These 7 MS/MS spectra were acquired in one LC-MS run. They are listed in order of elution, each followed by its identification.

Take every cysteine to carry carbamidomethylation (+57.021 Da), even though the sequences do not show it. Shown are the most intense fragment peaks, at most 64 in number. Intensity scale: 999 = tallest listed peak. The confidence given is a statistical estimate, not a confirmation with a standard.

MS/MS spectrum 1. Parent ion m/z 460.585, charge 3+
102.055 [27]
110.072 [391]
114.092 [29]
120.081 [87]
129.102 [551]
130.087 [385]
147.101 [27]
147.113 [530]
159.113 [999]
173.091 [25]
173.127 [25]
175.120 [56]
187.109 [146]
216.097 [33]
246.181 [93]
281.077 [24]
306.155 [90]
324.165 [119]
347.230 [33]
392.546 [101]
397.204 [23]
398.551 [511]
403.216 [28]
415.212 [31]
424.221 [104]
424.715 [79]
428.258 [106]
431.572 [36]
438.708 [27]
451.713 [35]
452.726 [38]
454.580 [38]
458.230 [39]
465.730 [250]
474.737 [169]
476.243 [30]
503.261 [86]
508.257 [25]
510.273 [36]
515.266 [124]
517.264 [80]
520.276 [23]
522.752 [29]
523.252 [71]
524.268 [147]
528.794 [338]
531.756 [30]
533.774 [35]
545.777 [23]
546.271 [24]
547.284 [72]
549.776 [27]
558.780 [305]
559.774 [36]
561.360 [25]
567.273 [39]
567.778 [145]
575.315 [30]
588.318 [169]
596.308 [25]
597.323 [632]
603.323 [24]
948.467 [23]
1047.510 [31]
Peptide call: SVHSDRHTITVK
Confidence: 99%
Bond coverage: 7 of 11
Fragment matches:
102.055 [27] = unassigned
110.072 [391] = imm. H
114.092 [29] = unassigned
120.081 [87] = unassigned
129.102 [551] = y1-H2O+
130.087 [385] = y1-NH3+
147.101 [27] = unassigned
147.113 [530] = y1+
159.113 [999] = a2+
173.091 [25] = unassigned
173.127 [25] = unassigned
175.120 [56] = unassigned
187.109 [146] = b2+
216.097 [33] = unassigned
246.181 [93] = y2+
281.077 [24] = unassigned
306.155 [90] = b3-H2O+
324.165 [119] = b3+
347.230 [33] = y3+
392.546 [101] = unassigned
397.204 [23] = unassigned
398.551 [511] = y10+++
403.216 [28] = unassigned
415.212 [31] = unassigned
424.221 [104] = unassigned
424.715 [79] = unassigned
428.258 [106] = unassigned
431.572 [36] = y11+++
438.708 [27] = unassigned
451.713 [35] = b8-H2O++
452.726 [38] = unassigned
454.580 [38] = prec-H2O+++
458.230 [39] = unassigned
465.730 [250] = unassigned
474.737 [169] = unassigned
476.243 [30] = unassigned
503.261 [86] = unassigned
508.257 [25] = b9-H2O++
510.273 [36] = unassigned
515.266 [124] = unassigned
517.264 [80] = b9++
520.276 [23] = y9-NH3++
522.752 [29] = unassigned
523.252 [71] = unassigned
524.268 [147] = unassigned
528.794 [338] = y9++
531.756 [30] = unassigned
533.774 [35] = unassigned
545.777 [23] = unassigned
546.271 [24] = unassigned
547.284 [72] = unassigned
549.776 [27] = unassigned
558.780 [305] = b10-H2O++
559.774 [36] = unassigned
561.360 [25] = y5+
567.273 [39] = unassigned
567.778 [145] = b10++
575.315 [30] = unassigned
588.318 [169] = y10-H2O++
596.308 [25] = unassigned
597.323 [632] = y10++
603.323 [24] = unassigned
948.467 [23] = unassigned
1047.510 [31] = unassigned

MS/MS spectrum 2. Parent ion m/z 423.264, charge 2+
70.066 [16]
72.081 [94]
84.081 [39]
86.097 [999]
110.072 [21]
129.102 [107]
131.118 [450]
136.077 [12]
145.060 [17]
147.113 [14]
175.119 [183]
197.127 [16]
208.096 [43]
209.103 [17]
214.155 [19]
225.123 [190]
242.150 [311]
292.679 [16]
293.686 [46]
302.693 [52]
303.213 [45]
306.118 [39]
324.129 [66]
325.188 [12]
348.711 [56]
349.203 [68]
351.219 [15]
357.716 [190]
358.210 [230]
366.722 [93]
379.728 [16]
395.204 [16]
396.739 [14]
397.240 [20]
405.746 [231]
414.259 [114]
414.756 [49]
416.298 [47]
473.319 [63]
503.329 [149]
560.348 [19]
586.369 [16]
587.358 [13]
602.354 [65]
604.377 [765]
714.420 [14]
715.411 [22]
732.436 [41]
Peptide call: LQTSIKR
Confidence: 99%
Bond coverage: 6 of 6
Fragment matches:
70.066 [16] = unassigned
72.081 [94] = unassigned
84.081 [39] = imm. K-NH3
86.097 [999] = imm. L/I
110.072 [21] = unassigned
129.102 [107] = unassigned
131.118 [450] = unassigned
136.077 [12] = unassigned
145.060 [17] = unassigned
147.113 [14] = unassigned
175.119 [183] = y1+
197.127 [16] = unassigned
208.096 [43] = unassigned
209.103 [17] = unassigned
214.155 [19] = a2+
225.123 [190] = b2-NH3+
242.150 [311] = b2+
292.679 [16] = unassigned
293.686 [46] = y5-H2O++
302.693 [52] = y5++
303.213 [45] = y2+
306.118 [39] = unassigned
324.129 [66] = unassigned
325.188 [12] = b3-H2O+
348.711 [56] = unassigned
349.203 [68] = unassigned
351.219 [15] = unassigned
357.716 [190] = y6-H2O++
358.210 [230] = y6-NH3++
366.722 [93] = y6++
379.728 [16] = unassigned
395.204 [16] = unassigned
396.739 [14] = unassigned
397.240 [20] = unassigned
405.746 [231] = unassigned
414.259 [114] = prec-H2O++
414.756 [49] = unassigned
416.298 [47] = y3+
473.319 [63] = unassigned
503.329 [149] = y4+
560.348 [19] = unassigned
586.369 [16] = y5-H2O+
587.358 [13] = unassigned
602.354 [65] = unassigned
604.377 [765] = y5+
714.420 [14] = y6-H2O+
715.411 [22] = y6-NH3+
732.436 [41] = y6+

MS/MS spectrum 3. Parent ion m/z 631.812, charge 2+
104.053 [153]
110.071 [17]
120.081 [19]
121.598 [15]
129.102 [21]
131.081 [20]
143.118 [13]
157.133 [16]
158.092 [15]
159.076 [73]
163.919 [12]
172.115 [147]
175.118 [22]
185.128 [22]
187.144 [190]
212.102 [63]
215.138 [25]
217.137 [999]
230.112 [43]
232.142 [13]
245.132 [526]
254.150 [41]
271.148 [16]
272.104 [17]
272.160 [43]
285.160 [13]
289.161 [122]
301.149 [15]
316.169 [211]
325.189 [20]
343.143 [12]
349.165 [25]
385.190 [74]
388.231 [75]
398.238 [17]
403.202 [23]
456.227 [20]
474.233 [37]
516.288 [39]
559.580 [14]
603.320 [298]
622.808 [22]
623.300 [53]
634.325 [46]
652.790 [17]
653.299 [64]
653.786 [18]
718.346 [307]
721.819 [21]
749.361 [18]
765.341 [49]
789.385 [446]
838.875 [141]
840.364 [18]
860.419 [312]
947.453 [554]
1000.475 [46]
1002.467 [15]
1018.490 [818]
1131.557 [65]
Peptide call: MLASAADSQVGGR
Confidence: 99%
Bond coverage: 11 of 12
Fragment matches:
104.053 [153] = imm. M
110.071 [17] = unassigned
120.081 [19] = unassigned
121.598 [15] = unassigned
129.102 [21] = unassigned
131.081 [20] = internal AS-CO
143.118 [13] = unassigned
157.133 [16] = internal LA-CO
158.092 [15] = y1-NH3+
159.076 [73] = internal AS
163.919 [12] = unassigned
172.115 [147] = unassigned
175.118 [22] = y1+
185.128 [22] = internal LA
187.144 [190] = unassigned
212.102 [63] = internal ASA-H2O
215.138 [25] = unassigned
217.137 [999] = a2+
230.112 [43] = internal ASA
232.142 [13] = y2+
245.132 [526] = b2+
254.150 [41] = internal LAS-H2O
271.148 [16] = unassigned
272.104 [17] = unassigned
272.160 [43] = internal LAS
285.160 [13] = unassigned
289.161 [122] = y3+
301.149 [15] = internal ASAA
316.169 [211] = b3+
325.189 [20] = unassigned
343.143 [12] = unassigned
349.165 [25] = unassigned
385.190 [74] = b4-H2O+
388.231 [75] = y4+
398.238 [17] = unassigned
403.202 [23] = b4+
456.227 [20] = b5-H2O+
474.233 [37] = b5+
516.288 [39] = y5+
559.580 [14] = unassigned
603.320 [298] = y6+
622.808 [22] = prec-H2O++
623.300 [53] = prec-NH3++
634.325 [46] = unassigned
652.790 [17] = unassigned
653.299 [64] = unassigned
653.786 [18] = unassigned
718.346 [307] = y7+
721.819 [21] = unassigned
749.361 [18] = unassigned
765.341 [49] = unassigned
789.385 [446] = y8+
838.875 [141] = unassigned
840.364 [18] = unassigned
860.419 [312] = y9+
947.453 [554] = y10+
1000.475 [46] = y11-H2O+
1002.467 [15] = unassigned
1018.490 [818] = y11+
1131.557 [65] = unassigned

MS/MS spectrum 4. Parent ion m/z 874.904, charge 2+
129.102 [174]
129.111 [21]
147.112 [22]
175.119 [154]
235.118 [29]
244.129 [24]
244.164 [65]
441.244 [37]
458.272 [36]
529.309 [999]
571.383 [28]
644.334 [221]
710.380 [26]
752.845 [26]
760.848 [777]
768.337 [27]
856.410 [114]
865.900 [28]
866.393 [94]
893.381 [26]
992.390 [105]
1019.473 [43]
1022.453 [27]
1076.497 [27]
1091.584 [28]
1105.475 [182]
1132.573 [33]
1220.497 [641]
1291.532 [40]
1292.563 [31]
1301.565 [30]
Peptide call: IDCGQRYPDDAPSVR
Confidence: 99%
Bond coverage: 7 of 14
Fragment matches:
129.102 [174] = unassigned
129.111 [21] = imm. R
147.112 [22] = unassigned
175.119 [154] = y1+
235.118 [29] = unassigned
244.129 [24] = unassigned
244.164 [65] = unassigned
441.244 [37] = y4-NH3+
458.272 [36] = y4+
529.309 [999] = y5+
571.383 [28] = unassigned
644.334 [221] = y6+
710.380 [26] = unassigned
752.845 [26] = unassigned
760.848 [777] = y13++
768.337 [27] = unassigned
856.410 [114] = y8+
865.900 [28] = prec-H2O++
866.393 [94] = prec-NH3++
893.381 [26] = b7+
992.390 [105] = unassigned
1019.473 [43] = y9+
1022.453 [27] = unassigned
1076.497 [27] = unassigned
1091.584 [28] = unassigned
1105.475 [182] = b9+
1132.573 [33] = unassigned
1220.497 [641] = b10+
1291.532 [40] = b11+
1292.563 [31] = unassigned
1301.565 [30] = unassigned

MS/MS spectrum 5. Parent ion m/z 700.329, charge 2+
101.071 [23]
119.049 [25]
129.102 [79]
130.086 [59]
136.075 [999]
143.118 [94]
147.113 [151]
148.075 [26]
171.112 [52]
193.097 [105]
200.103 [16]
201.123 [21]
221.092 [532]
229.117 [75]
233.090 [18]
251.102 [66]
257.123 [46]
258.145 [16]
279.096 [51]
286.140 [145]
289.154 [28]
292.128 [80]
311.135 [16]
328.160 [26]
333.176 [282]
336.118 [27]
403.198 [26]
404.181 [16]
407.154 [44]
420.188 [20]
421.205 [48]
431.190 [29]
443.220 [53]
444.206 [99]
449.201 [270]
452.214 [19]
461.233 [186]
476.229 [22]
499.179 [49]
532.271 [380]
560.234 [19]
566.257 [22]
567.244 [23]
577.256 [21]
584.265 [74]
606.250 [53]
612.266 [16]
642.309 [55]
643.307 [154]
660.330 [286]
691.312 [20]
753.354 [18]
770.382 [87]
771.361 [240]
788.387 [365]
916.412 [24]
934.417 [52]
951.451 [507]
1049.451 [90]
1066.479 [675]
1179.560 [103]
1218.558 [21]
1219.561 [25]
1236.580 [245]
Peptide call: YGLDYQQAQGEK
Confidence: 99%
Bond coverage: 10 of 11
Fragment matches:
101.071 [23] = imm. Q
119.049 [25] = unassigned
129.102 [79] = y1-H2O+
130.086 [59] = y1-NH3+
136.075 [999] = imm. Y
143.118 [94] = internal GL-CO
147.113 [151] = y1+
148.075 [26] = unassigned
171.112 [52] = internal GL
193.097 [105] = a2+
200.103 [16] = internal QA
201.123 [21] = internal LD-CO
221.092 [532] = b2+
229.117 [75] = internal LD
233.090 [18] = unassigned
251.102 [66] = internal DY-CO
257.123 [46] = internal QQ
258.145 [16] = y2-H2O+
279.096 [51] = internal DY
286.140 [145] = internal GLD
289.154 [28] = unassigned
292.128 [80] = internal YQ
311.135 [16] = unassigned
328.160 [26] = internal QQA
333.176 [282] = y3+
336.118 [27] = unassigned
403.198 [26] = unassigned
404.181 [16] = unassigned
407.154 [44] = internal DYQ
420.188 [20] = internal YQQ
421.205 [48] = a4+
431.190 [29] = b4-H2O+
443.220 [53] = y4-H2O+
444.206 [99] = y4-NH3+
449.201 [270] = b4+
452.214 [19] = unassigned
461.233 [186] = y4+
476.229 [22] = y8++
499.179 [49] = unassigned
532.271 [380] = y5+
560.234 [19] = unassigned
566.257 [22] = unassigned
567.244 [23] = unassigned
577.256 [21] = unassigned
584.265 [74] = unassigned
606.250 [53] = unassigned
612.266 [16] = b5+
642.309 [55] = unassigned
643.307 [154] = y6-NH3+
660.330 [286] = y6+
691.312 [20] = unassigned
753.354 [18] = unassigned
770.382 [87] = y7-H2O+
771.361 [240] = y7-NH3+
788.387 [365] = y7+
916.412 [24] = unassigned
934.417 [52] = y8-NH3+
951.451 [507] = y8+
1049.451 [90] = unassigned
1066.479 [675] = y9+
1179.560 [103] = y10+
1218.558 [21] = unassigned
1219.561 [25] = y11-NH3+
1236.580 [245] = y11+

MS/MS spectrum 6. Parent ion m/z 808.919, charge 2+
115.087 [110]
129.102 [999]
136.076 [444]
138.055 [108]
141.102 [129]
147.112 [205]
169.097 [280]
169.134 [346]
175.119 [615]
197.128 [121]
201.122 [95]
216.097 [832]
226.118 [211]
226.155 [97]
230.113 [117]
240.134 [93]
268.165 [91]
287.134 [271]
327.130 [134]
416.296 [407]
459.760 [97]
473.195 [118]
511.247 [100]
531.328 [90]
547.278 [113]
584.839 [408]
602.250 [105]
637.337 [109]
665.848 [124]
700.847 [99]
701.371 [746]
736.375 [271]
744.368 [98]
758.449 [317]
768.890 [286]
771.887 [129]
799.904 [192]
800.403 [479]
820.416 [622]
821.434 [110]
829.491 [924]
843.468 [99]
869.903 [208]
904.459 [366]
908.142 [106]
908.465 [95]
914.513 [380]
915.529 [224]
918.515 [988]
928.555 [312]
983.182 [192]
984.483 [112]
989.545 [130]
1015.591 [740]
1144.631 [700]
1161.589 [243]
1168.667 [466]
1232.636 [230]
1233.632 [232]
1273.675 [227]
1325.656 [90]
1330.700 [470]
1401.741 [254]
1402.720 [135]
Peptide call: TNAGEESVANLDKIR
Confidence: 99%
Bond coverage: 11 of 14
Fragment matches:
115.087 [110] = unassigned
129.102 [999] = unassigned
136.076 [444] = unassigned
138.055 [108] = unassigned
141.102 [129] = unassigned
147.112 [205] = unassigned
169.097 [280] = unassigned
169.134 [346] = unassigned
175.119 [615] = y1+
197.128 [121] = unassigned
201.122 [95] = unassigned
216.097 [832] = b2+
226.118 [211] = unassigned
226.155 [97] = unassigned
230.113 [117] = unassigned
240.134 [93] = unassigned
268.165 [91] = unassigned
287.134 [271] = b3+
327.130 [134] = b4-NH3+
416.296 [407] = y3+
459.760 [97] = unassigned
473.195 [118] = b5+
511.247 [100] = unassigned
531.328 [90] = y4+
547.278 [113] = unassigned
584.839 [408] = unassigned
602.250 [105] = b6+
637.337 [109] = y11++
665.848 [124] = y12++
700.847 [99] = unassigned
701.371 [746] = y13++
736.375 [271] = unassigned
744.368 [98] = unassigned
758.449 [317] = y6+
768.890 [286] = unassigned
771.887 [129] = unassigned
799.904 [192] = prec-H2O++
800.403 [479] = prec-NH3++
820.416 [622] = unassigned
821.434 [110] = unassigned
829.491 [924] = y7+
843.468 [99] = unassigned
869.903 [208] = unassigned
904.459 [366] = unassigned
908.142 [106] = unassigned
908.465 [95] = unassigned
914.513 [380] = unassigned
915.529 [224] = unassigned
918.515 [988] = unassigned
928.555 [312] = y8+
983.182 [192] = unassigned
984.483 [112] = unassigned
989.545 [130] = unassigned
1015.591 [740] = y9+
1144.631 [700] = y10+
1161.589 [243] = unassigned
1168.667 [466] = unassigned
1232.636 [230] = unassigned
1233.632 [232] = unassigned
1273.675 [227] = y11+
1325.656 [90] = unassigned
1330.700 [470] = y12+
1401.741 [254] = y13+
1402.720 [135] = unassigned

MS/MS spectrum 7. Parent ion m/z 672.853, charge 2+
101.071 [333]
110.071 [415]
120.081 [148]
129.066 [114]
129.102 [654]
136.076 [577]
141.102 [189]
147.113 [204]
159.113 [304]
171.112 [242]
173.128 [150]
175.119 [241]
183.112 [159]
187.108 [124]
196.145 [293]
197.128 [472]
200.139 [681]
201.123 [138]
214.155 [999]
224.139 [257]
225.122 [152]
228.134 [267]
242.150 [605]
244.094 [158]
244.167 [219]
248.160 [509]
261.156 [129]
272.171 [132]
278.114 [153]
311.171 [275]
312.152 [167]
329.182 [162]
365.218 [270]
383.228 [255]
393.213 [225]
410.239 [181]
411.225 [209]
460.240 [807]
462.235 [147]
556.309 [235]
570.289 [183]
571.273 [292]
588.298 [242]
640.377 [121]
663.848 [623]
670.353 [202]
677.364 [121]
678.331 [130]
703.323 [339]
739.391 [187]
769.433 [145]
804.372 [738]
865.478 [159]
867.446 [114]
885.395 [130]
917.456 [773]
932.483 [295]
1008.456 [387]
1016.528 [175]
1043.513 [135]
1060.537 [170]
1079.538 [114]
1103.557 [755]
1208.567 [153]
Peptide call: QLSVLTDQPDTK
Confidence: 99%
Bond coverage: 9 of 11
Fragment matches:
101.071 [333] = a1+
110.071 [415] = unassigned
120.081 [148] = unassigned
129.066 [114] = unassigned
129.102 [654] = y1-H2O+
136.076 [577] = unassigned
141.102 [189] = unassigned
147.113 [204] = y1+
159.113 [304] = internal SV-CO
171.112 [242] = unassigned
173.128 [150] = internal LS-CO
175.119 [241] = unassigned
183.112 [159] = internal LS-H2O
187.108 [124] = internal SV
196.145 [293] = unassigned
197.128 [472] = unassigned
200.139 [681] = unassigned
201.123 [138] = internal LS
214.155 [999] = a2+
224.139 [257] = b2-H2O+
225.122 [152] = b2-NH3+
228.134 [267] = unassigned
242.150 [605] = b2+
244.094 [158] = internal DQ
244.167 [219] = unassigned
248.160 [509] = y2+
261.156 [129] = unassigned
272.171 [132] = unassigned
278.114 [153] = unassigned
311.171 [275] = b3-H2O+
312.152 [167] = b3-NH3+
329.182 [162] = b3+
365.218 [270] = unassigned
383.228 [255] = unassigned
393.213 [225] = unassigned
410.239 [181] = b4-H2O+
411.225 [209] = b4-NH3+
460.240 [807] = y4+
462.235 [147] = unassigned
556.309 [235] = unassigned
570.289 [183] = y5-H2O+
571.273 [292] = y5-NH3+
588.298 [242] = y5+
640.377 [121] = unassigned
663.848 [623] = prec-H2O++
670.353 [202] = unassigned
677.364 [121] = unassigned
678.331 [130] = unassigned
703.323 [339] = y6+
739.391 [187] = b7-H2O+
769.433 [145] = unassigned
804.372 [738] = y7+
865.478 [159] = unassigned
867.446 [114] = unassigned
885.395 [130] = unassigned
917.456 [773] = y8+
932.483 [295] = unassigned
1008.456 [387] = unassigned
1016.528 [175] = y9+
1043.513 [135] = unassigned
1060.537 [170] = unassigned
1079.538 [114] = b10-H2O+
1103.557 [755] = y10+
1208.567 [153] = unassigned

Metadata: Source organism: Nasonia vitripennis. The sample was digested using trypsin. Instrument: Q Exactive HF.